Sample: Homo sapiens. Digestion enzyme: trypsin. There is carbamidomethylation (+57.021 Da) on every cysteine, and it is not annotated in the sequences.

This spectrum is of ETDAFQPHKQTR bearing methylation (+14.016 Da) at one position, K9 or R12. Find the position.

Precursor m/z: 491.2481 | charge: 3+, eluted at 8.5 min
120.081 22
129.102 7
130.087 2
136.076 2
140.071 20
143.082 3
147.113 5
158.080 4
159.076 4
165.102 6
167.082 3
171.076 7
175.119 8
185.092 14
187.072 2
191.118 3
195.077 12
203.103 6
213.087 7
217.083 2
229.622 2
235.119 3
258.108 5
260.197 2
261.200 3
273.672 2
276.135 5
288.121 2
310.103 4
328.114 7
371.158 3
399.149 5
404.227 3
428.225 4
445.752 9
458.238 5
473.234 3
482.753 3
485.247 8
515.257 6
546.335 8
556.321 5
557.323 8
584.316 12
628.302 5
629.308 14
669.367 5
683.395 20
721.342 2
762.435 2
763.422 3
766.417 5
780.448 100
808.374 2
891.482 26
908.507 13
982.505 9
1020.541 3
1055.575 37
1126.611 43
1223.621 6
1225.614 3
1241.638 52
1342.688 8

The site turns out to be K9: ETDAFQPHK[Methyl]QTR. y1 at 175.119 and y3 at 404.227: consistent with K9, not with R12.

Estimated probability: 90%
Fragment assignments:
m/z 175.119: y1
m/z 404.227: y3
m/z 546.335: y4
m/z 273.672: y4^2+
m/z 683.395: y5
m/z 780.448: y6
m/z 908.507: y7
m/z 1055.575: y8
m/z 1126.611: y9
m/z 1241.638: y10
m/z 1342.688: y11
m/z 762.435: y6-H2O
m/z 763.422: y6-NH3
m/z 891.482: y7-NH3
m/z 445.752: y7-H2O^2+
m/z 1223.621: y10-H2O
m/z 213.087: b2-H2O
m/z 328.114: b3-H2O
m/z 399.149: b4-H2O
m/z 203.103: a2
m/z 485.247: p-H2O^3+
m/z 159.076: internal DA-CO
m/z 187.072: internal DA
m/z 217.083: internal TD
m/z 235.119: internal PH
m/z 276.135: internal FQ
m/z 288.121: internal TDA
m/z 120.081: F immonium